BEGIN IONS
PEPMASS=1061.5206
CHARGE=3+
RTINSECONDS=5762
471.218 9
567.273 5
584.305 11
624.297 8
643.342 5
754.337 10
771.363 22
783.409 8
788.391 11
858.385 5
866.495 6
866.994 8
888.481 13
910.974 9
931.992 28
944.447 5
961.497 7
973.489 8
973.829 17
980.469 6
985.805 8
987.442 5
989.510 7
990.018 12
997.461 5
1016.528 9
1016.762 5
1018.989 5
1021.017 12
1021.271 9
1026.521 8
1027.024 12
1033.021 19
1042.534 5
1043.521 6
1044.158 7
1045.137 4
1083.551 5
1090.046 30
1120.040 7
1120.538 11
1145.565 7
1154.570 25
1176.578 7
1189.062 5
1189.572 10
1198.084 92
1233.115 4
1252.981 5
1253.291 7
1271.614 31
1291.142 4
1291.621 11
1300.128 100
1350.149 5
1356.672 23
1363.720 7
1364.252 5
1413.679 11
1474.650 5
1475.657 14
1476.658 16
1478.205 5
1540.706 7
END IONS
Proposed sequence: INENLGFSENSDSPISEDELLTNFLTKR (0.90)
Calculated mass: 3181.5415 Da
Error: -0.5 ppm
Intensity explained: 65%
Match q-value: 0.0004
Measured neutral mass: 3181.540 Da
Stretches of unproven order: I1-N2, P14-I15, S16-R28
Ion assignments:
1300.128 → y23++
1198.084 → y21++
1271.614 → y22++
1090.046 → y19++
931.992 → y16++
1154.570 → y20++
1356.672 → y24++
771.363 → b7-NH3
1033.021 → y18++
888.481 → y15++
990.018 → y17++ M+1
584.305 → b5
788.391 → b7
1291.621 → y23-NH3++
1413.679 → y25++
1189.572 → y21-NH3++
471.218 → b4
985.805 → y26+++
783.409 → y13++
624.297 → b6-NH3
989.510 → y17++
1145.565 → y20-H2O++
1189.062 → y21-H2O++
987.442 → b9-NH3
567.273 → b5-NH3
1478.205 → y26++
858.385 → b8-NH3

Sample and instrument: The protease here was trypsin. Data were collected with CID fragmentation on LTQ Orbitrap Velos.